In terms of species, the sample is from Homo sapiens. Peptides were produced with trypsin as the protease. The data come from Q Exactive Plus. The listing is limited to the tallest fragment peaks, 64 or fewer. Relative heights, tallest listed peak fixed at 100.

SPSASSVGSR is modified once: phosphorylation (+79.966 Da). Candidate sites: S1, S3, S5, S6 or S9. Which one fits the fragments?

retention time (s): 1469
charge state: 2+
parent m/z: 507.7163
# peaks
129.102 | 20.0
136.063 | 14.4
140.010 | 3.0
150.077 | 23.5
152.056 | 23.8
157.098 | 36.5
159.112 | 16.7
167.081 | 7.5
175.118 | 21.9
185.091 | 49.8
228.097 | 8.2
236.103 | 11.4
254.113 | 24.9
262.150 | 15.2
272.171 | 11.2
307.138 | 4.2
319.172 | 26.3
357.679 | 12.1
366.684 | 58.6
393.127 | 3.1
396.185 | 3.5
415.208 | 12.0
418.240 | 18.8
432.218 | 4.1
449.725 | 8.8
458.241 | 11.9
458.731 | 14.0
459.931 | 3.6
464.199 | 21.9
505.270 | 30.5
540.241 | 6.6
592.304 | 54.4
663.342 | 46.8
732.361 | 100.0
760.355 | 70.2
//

Checked against b2 at 185.091 and y9^2 at 464.199: S3 fits, no fit for S1. With the modification on S3 there is a fit to y6 at 592.304 and y7 at 663.342; with it on S5 there is not. A modification at S3 accounts for y5 at 505.270, y6 at 592.304 and y7 at 663.342, whereas one at S6 does not. S3 is the site: SPS(ph)ASSVGSR.

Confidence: confident, 99%
Interpreted peaks: a2 157.098 | b2-H2O 167.081 | y1 175.118 | b2 185.091 | b3-H3PO4 254.113 | y2 262.150 | y3 319.172 | y8-H3PO4^2 366.684 | y9-H3PO4^2 415.208 | y4 418.240 | prec-H3PO4^2 458.731 | y9^2 464.199 | y5 505.270 | y6 592.304 | y7 663.342 | y8-H3PO4 732.361